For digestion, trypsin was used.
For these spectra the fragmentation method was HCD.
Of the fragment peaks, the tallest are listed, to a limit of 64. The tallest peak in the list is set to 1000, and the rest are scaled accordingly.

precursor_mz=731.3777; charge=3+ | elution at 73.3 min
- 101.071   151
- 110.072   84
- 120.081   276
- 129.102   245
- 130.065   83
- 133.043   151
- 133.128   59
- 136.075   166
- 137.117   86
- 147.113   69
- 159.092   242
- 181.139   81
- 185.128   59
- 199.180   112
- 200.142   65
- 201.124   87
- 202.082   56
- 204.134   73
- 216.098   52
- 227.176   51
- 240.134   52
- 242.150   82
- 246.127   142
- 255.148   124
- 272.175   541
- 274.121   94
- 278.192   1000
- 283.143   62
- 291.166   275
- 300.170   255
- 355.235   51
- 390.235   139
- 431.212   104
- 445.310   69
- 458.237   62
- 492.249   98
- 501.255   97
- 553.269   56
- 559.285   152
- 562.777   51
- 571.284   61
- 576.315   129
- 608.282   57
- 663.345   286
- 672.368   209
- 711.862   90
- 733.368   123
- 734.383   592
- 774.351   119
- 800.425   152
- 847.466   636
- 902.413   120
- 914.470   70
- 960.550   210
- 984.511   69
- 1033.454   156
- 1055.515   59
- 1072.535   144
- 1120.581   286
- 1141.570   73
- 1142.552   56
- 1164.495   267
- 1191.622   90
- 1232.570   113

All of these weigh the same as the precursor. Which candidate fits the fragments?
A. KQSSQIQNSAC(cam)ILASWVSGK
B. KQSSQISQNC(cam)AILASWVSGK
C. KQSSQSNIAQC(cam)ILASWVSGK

(A)
Count the b and y ions that match: 18 for A, 14 for B and 13 for C.

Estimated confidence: firm, 99%
Ion assignments: y8 at 847.466 | y7 at 734.383 | y6 at 663.345 | y10 at 1120.581 | b2-H2O++ at 120.081 | y3 at 291.166 | y1-H2O at 129.102 | imm. W at 159.092 | y9 at 960.550 | b6 at 672.368 | b5 at 559.285 | b7 at 800.425 | imm. Q at 101.071 | imm. C(cam) at 133.043 | b10 at 1072.535 | int(C(cam)I-CO) at 246.127 | y4 at 390.235 | y5 at 576.315 | b11 at 1232.570 | int(IL-CO) at 199.180 | b9-H2O++ at 492.249 | b9++ at 501.255 | int(C(cam)I) at 274.121 | y11 at 1191.622 | int(QI) at 242.150 | y2 at 204.134 | b8 at 914.470 | y1 at 147.113 | int(LASW) at 458.237 | b10-NH3 at 1055.515 | int(LA) at 185.128 | int(NS) at 202.082 | int(QS) at 216.098 | b2-NH3 at 240.134 | int(IL) at 227.176